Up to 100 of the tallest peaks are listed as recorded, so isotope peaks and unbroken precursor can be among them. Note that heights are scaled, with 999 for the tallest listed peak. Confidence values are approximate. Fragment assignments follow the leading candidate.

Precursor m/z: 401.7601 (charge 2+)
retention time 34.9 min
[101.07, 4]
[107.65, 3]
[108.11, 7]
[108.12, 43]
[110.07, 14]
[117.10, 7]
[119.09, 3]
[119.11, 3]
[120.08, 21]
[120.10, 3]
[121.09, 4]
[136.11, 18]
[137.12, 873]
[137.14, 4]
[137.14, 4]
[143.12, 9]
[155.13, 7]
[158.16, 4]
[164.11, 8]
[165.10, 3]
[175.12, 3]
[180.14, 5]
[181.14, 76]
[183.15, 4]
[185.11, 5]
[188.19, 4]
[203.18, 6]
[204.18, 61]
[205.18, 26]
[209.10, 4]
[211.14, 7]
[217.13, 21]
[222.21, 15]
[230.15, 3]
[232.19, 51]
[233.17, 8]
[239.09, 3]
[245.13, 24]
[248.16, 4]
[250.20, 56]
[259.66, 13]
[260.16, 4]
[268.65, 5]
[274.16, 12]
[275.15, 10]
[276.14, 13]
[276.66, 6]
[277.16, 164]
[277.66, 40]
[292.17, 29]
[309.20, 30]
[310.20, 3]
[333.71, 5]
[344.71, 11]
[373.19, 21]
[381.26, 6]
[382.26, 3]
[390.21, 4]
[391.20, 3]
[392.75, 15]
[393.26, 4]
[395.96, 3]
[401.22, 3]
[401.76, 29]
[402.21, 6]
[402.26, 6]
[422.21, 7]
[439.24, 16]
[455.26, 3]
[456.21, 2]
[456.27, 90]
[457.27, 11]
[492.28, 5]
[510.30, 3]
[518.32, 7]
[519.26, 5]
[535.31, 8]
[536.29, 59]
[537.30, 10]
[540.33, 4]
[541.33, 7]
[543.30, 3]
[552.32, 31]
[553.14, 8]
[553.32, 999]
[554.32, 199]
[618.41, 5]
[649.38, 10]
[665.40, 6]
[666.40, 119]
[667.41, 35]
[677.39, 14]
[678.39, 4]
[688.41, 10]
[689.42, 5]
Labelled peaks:
- y1, 155.13
- y4, 456.27
- y5, 553.32
- y5²⁺, 277.16
- y6, 666.40
- y6²⁺, 333.71
- b2, 250.20
- y1-H2O, 137.12
- y4-NH3, 439.24
- y5-NH3, 536.29
- y5-NH3²⁺, 268.65
- y6-NH3, 649.38
- b2-NH3, 233.17
- a2, 222.21
- parent²⁺, 401.76
- y5²⁺ isotope, 277.66
- parent²⁺ isotope, 402.26
- y4 isotope, 457.27
- y5-NH3 isotope, 537.30
- y5 isotope, 554.32
- y6 isotope, 667.41
Top candidate: K(+8)LPIGMK(+8) (favoured, 65%)
Precursor neutral mass: 801.506 Da

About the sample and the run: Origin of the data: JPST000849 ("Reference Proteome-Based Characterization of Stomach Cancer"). Origin (species): Homo sapiens. Quantitative proteomic characterization of stomach (gastric) cancer cell lines using a SILAC-labelled reference proteome as an internal standard. Several gastric cancer cell lines (SNU-1, SNU-5, SNU-16, MKN-45, MKN-74) were analysed with replicates and peptide fractionation. Sample details: strain: MKN-45; material: cells; health: stomach cancer; fraction: fraction 7. Digested with trypsin. Peptides were fragmented with HCD and the spectra were recorded on Q Exactive.